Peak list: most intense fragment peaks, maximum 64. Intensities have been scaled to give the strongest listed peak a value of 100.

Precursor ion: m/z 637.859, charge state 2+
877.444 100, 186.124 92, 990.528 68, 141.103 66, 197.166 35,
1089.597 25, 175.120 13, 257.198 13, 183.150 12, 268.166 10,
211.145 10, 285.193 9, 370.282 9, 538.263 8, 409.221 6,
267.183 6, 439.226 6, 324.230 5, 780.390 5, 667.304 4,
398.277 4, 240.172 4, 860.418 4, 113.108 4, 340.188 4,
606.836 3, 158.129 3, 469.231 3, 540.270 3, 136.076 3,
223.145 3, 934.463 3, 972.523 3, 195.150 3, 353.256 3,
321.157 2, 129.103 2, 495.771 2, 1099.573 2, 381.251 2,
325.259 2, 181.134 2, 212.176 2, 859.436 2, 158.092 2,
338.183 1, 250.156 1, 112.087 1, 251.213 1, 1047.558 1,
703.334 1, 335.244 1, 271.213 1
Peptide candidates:
1. (+57.02)-KVLPLEEAYR - 70%
2. K(+57.02)VLPLEEAYR - 20%
From protein: EH domain-containing protein 4 (EHD4, Q9H223)
Position in protein: 35-44
Measured neutral mass: 1273.703 Da
Peak assignments, taking the likeliest candidate:
| m/z | ion |
|---|---|
| 112.087 | immonium R-NH3 |
| 136.076 | immonium Y |
| 158.092 | y1-NH3 |
| 158.129 | a1 |
| 175.120 | y1 |
| 183.150 | int(LP-CO) |
| 186.124 | b1 |
| 211.145 | int(LP) |
| 257.198 | a2 |
| 267.183 | b2-H2O |
| 268.166 | b2-NH3 |
| 285.193 | b2 |
| 321.157 | y2-NH3 |
| 324.230 | int(LPL) |
| 338.183 | y2 |
| 340.188 | int(PLE) |
| 370.282 | a3 |
| 381.251 | b3-NH3 |
| 398.277 | b3 |
| 409.221 | y3 |
| 439.226 | y7++ |
| 469.231 | int(PLEE) |
| 495.771 | y8++ |
| 538.263 | y4 |
| 540.270 | int(PLEEA) |
| 667.304 | y5 |
| 703.334 | int(PLEEAY) |
| 780.390 | y6 |
| 859.436 | y7-H2O |
| 860.418 | y7-NH3 |
| 877.444 | y7 |
| 972.523 | y8-H2O |
| 990.528 | y8 |
| 1089.597 | y9 |

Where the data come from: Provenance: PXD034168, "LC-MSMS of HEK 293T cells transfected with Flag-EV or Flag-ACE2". Sample source (organism): Homo sapiens. Affinity purification–mass spectrometry to identify proteins interacting with the SARS-CoV-2 entry receptor ACE2. HEK293T cells were transfected with Flag-tagged ACE2 or Flag empty vector, lysates were immunoprecipitated with anti-FLAG beads, and the whole gel lane was analysed in two replicates per condition. Conditions of this sample: strain: HEK293T; material: cell lysate; genotype: Flag empty vector; treatment: bait: none (Flag empty vector control); extract: anti-FLAG M2 immunoprecipitation, whole gel lane. Digest: trypsin. Which instrument and fragmentation? Q Exactive HF and HCD.